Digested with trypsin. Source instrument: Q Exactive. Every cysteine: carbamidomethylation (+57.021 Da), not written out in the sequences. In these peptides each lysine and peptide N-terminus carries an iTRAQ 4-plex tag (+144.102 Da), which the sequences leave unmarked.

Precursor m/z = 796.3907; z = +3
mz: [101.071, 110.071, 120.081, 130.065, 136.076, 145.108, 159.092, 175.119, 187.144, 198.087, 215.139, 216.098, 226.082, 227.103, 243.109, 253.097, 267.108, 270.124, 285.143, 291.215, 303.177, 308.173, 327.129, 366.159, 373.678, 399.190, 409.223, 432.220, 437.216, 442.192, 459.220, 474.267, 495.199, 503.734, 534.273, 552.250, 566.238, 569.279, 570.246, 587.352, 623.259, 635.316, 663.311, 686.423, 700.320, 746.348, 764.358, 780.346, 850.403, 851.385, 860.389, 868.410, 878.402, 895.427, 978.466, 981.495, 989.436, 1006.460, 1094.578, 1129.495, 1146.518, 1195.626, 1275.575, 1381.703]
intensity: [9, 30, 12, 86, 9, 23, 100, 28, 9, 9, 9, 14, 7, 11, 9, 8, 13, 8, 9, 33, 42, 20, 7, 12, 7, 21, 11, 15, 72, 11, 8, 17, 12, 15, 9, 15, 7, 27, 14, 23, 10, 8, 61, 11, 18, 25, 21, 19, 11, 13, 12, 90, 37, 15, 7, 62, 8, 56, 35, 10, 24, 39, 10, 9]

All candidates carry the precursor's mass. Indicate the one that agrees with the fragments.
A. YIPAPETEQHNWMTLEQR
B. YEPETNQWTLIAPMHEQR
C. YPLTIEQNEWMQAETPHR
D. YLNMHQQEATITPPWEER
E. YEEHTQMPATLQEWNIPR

B; YEPETNQWTLIAPMHEQR. The matched b and y ions number 6 for A, 19 for B, 3 for C, 2 for D and 3 for E.

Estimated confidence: 99%
Interpreted peaks:
- W immonium, 159.092
- y7, 868.410
- b2, 437.216
- y8, 981.495
- b4, 663.311
- b7, 1006.460
- y2, 303.177
- y10, 1195.626
- b6, 878.402
- y9, 1094.578
- H immonium, 110.071
- y1, 175.119
- y4, 569.279
- b5-H2O, 746.348
- tag ion, 145.108
- y6++, 399.190
- b5, 764.358
- b1, 308.173
- y6-NH3, 780.346
- y5, 700.320
- y4-NH3, 552.250
- y3, 432.220
- int TN, 216.098
- int HE, 267.108
- y7-NH3, 851.385
- int PMHE, 495.199
- b6-H2O, 860.389
- int PMH, 366.159
- a2, 409.223
- int EP, 227.103
- int PETN, 442.192
- y7-H2O, 850.403
- b9-H2O, 1275.575
- int PMHEQ, 623.259
- Q immonium, 101.071
- int TL-CO, 187.144
- Y immonium, 136.076
- int NQ, 243.109
- int TN-H2O, 198.087
- y4++, 285.143
- int TL, 215.139
- y11, 1381.703
- b3, 534.273
- a4, 635.316
- b7-NH3, 989.436
- a7, 978.466